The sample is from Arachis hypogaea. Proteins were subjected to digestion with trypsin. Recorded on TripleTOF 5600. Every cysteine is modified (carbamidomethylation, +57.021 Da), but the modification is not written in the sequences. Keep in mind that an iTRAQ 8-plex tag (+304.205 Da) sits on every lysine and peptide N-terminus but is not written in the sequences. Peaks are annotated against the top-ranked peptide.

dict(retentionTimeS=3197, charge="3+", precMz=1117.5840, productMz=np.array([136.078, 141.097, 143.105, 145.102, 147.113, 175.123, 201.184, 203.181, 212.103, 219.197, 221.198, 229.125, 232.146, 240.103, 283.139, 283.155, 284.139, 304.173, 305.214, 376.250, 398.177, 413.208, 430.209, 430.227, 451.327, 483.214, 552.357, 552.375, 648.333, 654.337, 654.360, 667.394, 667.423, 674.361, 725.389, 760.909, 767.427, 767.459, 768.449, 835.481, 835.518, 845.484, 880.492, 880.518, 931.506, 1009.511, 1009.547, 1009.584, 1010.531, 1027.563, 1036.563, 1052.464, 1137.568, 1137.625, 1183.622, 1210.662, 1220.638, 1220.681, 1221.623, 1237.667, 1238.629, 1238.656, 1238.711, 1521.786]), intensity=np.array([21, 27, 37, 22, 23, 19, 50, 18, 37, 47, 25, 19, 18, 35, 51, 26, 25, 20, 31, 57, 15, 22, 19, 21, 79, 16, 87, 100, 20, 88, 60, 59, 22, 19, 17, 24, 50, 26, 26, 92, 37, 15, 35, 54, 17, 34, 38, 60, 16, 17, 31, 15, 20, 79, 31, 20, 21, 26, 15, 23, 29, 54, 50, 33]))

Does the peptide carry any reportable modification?
Yes, this peptide has deamidation on N22.

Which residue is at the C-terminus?
Lysine (K)

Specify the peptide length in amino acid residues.
The peptide is 24 residues long.

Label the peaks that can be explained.
Y immonium at 136.078, internal PNA at 283.139, whole tag at 305.214, b(1)+ at 376.250, internal PNAF at 430.209, y(1)+ at 451.327, y(2)+ at 552.375, b(3)+ at 654.337, y(3)+ at 667.394, b(4)+ at 767.427, y(5)+ at 835.481, b(5)+ at 880.518, y(6)-H2O+ at 931.506, b(6)+ at 1009.547, y(7)+ at 1036.563, b(7)+ at 1137.625, y(8)+ at 1183.622, a(8)+ at 1210.662, b(8)-H2O+ at 1220.638, b(8)-NH3+ at 1221.623, b(8)+ at 1238.656

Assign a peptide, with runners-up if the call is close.
AYDLLEQTPNAFMLQQFSNPAN(deam)TK (confidence 99%)

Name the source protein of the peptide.
Cysteine synthase (Ahy_B04g072149, A0A444ZMJ6), residues 187 to 210; it is shared, with other genes numbering 1.

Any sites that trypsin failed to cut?
No missed cleavages.

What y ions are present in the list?
y1, y2, y3, y5, y7 and y8.

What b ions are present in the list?
b1, b3, b4, b5, b6, b7 and b8.